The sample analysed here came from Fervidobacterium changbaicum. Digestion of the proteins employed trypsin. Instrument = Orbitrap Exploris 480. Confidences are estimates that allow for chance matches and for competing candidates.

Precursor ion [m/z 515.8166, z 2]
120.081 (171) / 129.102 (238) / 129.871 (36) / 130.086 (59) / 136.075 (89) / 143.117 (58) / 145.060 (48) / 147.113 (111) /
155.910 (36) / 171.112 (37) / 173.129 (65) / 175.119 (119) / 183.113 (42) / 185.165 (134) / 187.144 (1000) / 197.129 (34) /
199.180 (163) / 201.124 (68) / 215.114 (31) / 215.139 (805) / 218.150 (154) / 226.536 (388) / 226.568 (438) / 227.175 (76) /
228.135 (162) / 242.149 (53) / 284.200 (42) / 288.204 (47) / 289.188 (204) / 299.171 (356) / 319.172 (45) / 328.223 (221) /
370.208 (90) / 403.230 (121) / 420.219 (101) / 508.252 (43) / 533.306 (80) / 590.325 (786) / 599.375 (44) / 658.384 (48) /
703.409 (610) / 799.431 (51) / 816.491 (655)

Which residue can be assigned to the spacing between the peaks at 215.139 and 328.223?
The gap equals 113.084 and corresponds to leucine or isoleucine (L/I), which has a residue mass of 113.084.

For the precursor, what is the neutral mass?
Neutral mass = 2 × (m/z − 1.00728) = 1029.619 Da.

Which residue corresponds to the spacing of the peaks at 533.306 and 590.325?
Peak-to-peak difference 57.019; matches glycine (G), residue mass 57.021.

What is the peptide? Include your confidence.
TLLLGLTSGR - very strong

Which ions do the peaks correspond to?
internal LG-CO	143.117
internal SG	145.060
internal LG	171.112
y1	175.119
a2	187.144
b2-H2O	197.129
internal LL-CO	199.180
y2-NH3	215.114
b2	215.139
internal LL	227.175
y3	319.172
b3	328.223
y4	420.219
y5	533.306
y6	590.325
y7	703.409
y8	816.491

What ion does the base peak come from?
Peak at m/z 187.144, assigned a2: the first 2 residues (TL), charge 1+, minus CO.

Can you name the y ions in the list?
y1, y3, y4, y5, y6, y7 and y8.

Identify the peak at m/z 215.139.
The m/z 215.139 peak is b2, meaning the first 2 residues (TL), charge 1+.